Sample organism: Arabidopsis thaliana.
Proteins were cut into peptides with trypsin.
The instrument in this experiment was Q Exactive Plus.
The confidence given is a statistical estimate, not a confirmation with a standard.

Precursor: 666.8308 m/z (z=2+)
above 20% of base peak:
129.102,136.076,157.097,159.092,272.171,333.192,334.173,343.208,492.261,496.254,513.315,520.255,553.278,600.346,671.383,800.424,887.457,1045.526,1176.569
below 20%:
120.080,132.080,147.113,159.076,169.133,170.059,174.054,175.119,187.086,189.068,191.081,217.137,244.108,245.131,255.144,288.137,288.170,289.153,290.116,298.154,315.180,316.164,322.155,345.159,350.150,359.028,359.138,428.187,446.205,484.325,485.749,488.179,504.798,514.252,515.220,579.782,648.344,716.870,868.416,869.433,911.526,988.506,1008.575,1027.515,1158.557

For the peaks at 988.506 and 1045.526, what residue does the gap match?
The spacing of 57.020 matches glycine (G), whose residue mass is 57.021.

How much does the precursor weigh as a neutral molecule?
1331.647 Da [(m/z − 1.00728) × 2].

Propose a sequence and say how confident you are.
1. (+43.01)-IMGTSEASGLAPR | high

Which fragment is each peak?
a1 129.102, y7 671.383, y11 1045.526, y9 887.457, y6 600.346, b1 157.097, y12 1176.569, y2 272.171, y5 513.315, y8 800.424, y3 343.208, b3 345.159, y10 988.506, y11-H2O 1027.515, b2 288.137, y2-NH3 255.144, int. MGT 290.116, b4 446.205, y1 175.119, int. MG 189.068, int. GT 159.076, y10-H2O²⁺ 485.749, y12-H2O²⁺ 579.782